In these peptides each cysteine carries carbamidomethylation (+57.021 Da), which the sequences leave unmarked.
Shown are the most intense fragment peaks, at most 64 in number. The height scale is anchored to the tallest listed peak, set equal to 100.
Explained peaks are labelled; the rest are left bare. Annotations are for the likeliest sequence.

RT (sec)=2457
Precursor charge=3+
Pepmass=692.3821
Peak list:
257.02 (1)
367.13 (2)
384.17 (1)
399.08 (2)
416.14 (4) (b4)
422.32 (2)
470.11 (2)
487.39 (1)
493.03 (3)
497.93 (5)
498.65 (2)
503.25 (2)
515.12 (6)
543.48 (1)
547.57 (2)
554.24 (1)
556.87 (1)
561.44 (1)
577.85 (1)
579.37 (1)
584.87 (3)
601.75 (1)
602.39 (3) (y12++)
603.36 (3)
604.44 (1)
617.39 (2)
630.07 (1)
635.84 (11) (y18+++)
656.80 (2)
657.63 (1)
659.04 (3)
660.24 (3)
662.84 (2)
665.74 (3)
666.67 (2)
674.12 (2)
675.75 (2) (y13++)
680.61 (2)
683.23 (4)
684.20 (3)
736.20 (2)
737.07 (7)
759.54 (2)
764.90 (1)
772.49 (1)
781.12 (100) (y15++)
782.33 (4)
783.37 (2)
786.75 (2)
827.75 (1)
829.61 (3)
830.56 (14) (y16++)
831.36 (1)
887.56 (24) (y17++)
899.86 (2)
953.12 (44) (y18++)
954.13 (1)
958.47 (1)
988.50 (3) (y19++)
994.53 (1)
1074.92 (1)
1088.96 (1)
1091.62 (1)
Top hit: VAMNVPIFTGALGSTEIARK [0.90]
Mods: none; Calculated mass: 2074.1245 Da; Share of listed intensity explained: 65%; Bonds covered: 7 of 19; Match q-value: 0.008; Neutral mass: 2074.124 Da

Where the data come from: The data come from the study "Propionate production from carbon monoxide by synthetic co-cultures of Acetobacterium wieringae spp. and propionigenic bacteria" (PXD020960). The study's record names Acetobacterium wieringae and Anaerotignum neopropionicum DSM 3847. Cell pellets lysed in SDS buffer with sonication; 60 µg protein run shortly on SDS-PAGE, lane cut into four slices, reduced, alkylated, in-gel trypsin digested, C18 cleanup; nanoLC C18 reversed phase, LTQ-Orbitrap XL positive mode, data-dependent CID MS/MS, label-free quantitation. Experimental condition: strain: Acetobacterium wieringae strain JM + Anaerotignum neopropionicum DSM 3847; material: cell pellet; treatment: carbon monoxide with 20 mM acetate; medium: basal medium with 1 mM formate, 0.1 g/L yeast extract, 20 mM acetate, CO/N2/CO2 (50:30:20) headspace; time: day 15; extract: SDS lysate, in-gel trypsin digest; fraction: gel slice 2. Proteolytic enzyme: trypsin. Which fragmentation method? CID. Fragment masses are of low resolution, good to about 0.5 m/z.